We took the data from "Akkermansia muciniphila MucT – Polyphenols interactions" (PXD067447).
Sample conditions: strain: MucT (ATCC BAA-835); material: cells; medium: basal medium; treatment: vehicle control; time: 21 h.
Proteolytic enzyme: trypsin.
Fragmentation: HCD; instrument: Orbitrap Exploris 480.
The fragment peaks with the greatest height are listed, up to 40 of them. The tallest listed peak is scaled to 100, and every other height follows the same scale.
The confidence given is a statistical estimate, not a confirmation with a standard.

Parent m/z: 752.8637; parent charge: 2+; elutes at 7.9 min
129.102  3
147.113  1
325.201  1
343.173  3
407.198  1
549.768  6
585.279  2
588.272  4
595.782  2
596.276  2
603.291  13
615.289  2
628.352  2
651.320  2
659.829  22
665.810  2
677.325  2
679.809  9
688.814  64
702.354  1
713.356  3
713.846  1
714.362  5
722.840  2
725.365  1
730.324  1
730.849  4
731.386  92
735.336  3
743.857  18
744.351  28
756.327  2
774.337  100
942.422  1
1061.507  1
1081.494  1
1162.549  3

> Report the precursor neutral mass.
Neutral mass: 1503.713 Da; formula: (m/z − 1.00728) × 2.

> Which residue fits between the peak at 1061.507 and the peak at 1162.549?
Gap of 101.042 observed, consistent with residue mass 101.048 for threonine (T).

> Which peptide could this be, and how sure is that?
{"ADRTNTDPARMEK": "99%"}

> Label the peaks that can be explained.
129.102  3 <y1-H2O>
147.113  1 <y1>
325.201  1 <int(PAR)>
343.173  3 <b3>
407.198  1 <y3>
549.768  6 <b10(2+)>
585.279  2 <int(PARME)>
588.272  4 <n/a>
595.782  2 <n/a>
596.276  2 <n/a>
603.291  13 <n/a>
615.289  2 <b11(2+)>
628.352  2 <n/a>
651.320  2 <y11-NH3(2+)>
659.829  22 <y11(2+)>
665.810  2 <n/a>
677.325  2 <n/a>
679.809  9 <b12(2+)>
688.814  64 <n/a>
702.354  1 <n/a>
713.356  3 <n/a>
713.846  1 <n/a>
714.362  5 <y6-NH3>
722.840  2 <n/a>
725.365  1 <n/a>
730.324  1 <n/a>
730.849  4 <n/a>
731.386  92 <y6>
735.336  3 <n/a>
743.857  18 <precursor-H2O(2+)>
744.351  28 <precursor-NH3(2+)>
756.327  2 <b7-H2O>
774.337  100 <b7>
942.422  1 <b9>
1061.507  1 <y9>
1081.494  1 <b10-NH3>
1162.549  3 <y10>

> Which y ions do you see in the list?
y1, y3, y6, y9, y10 and y11.

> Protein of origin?
glycine--tRNA ligase (Amuc_1774, B2UMN6), residues 2 to 14.

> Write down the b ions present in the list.
b3, b7, b9, b10, b11 and b12.